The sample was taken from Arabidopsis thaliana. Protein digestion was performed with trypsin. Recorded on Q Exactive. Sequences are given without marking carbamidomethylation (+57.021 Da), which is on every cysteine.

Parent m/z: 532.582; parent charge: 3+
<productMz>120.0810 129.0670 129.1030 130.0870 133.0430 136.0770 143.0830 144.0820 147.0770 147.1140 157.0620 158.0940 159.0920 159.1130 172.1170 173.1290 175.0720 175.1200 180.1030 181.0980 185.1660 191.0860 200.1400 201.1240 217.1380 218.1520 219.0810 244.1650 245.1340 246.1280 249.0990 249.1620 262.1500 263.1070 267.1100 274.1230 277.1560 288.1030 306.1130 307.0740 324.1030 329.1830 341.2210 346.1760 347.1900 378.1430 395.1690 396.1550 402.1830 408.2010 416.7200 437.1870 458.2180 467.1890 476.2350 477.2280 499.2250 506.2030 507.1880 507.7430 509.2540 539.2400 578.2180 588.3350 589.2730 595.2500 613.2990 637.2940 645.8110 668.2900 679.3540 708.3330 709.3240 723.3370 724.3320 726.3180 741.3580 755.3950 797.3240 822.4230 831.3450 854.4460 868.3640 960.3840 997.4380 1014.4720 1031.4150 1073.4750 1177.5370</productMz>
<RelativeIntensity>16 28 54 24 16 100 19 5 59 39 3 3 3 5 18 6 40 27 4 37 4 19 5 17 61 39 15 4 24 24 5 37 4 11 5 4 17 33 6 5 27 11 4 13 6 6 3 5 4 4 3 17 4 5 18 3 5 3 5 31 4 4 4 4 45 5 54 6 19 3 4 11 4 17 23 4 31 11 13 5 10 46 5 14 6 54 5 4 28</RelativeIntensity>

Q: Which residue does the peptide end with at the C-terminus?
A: K (lysine).

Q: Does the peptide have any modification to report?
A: No, there is none to report.

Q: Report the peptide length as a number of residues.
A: Peptide length = 13 residues.

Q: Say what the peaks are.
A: immonium Y (136.0770); internal ML-28 (217.1380); a2 (147.0770); y5 (613.2990); y8 (1014.4720); y1-18 (129.1030); y7 (854.4460); y9^2 (589.2730); b2 (175.0720); y2 (218.1520); y1 (147.1140); internal LY-28 (249.1620); b3-18 (288.1030); y6 (741.3580); y8^2 (507.7430); y9 (1177.5370); internal YC (324.1030); y1-17 (130.0870); internal ML (245.1340); internal CI-28 (246.1280); y6-17 (724.3320); internal SM-28 (191.0860); y10^2 (645.8110); y4 (476.2350); internal LY (277.1560); internal LYC (437.1870); y6-18 (723.3370); y2-17 (201.1240); immonium C(cam) (133.0430); internal SM (219.0810); y3-18 (329.1830); internal HEE-18 (378.1430); y10-17^2 (637.2940); y3 (347.1900); b3 (306.1130); y8-17 (997.4380); y2-18 (200.1400); internal HEEA (467.1890); internal HE (267.1100); internal HEE (396.1550); internal HE-18 (249.0990); y8-17^2 (499.2250); internal CI (274.1230); internal CIQ (402.1830); internal MLY (408.2010); internal CIQH (539.2400); b2-18 (157.0620); internal QHE (395.1690)

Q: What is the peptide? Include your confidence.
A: {"SSMLYCIQHEEAK": 0.99}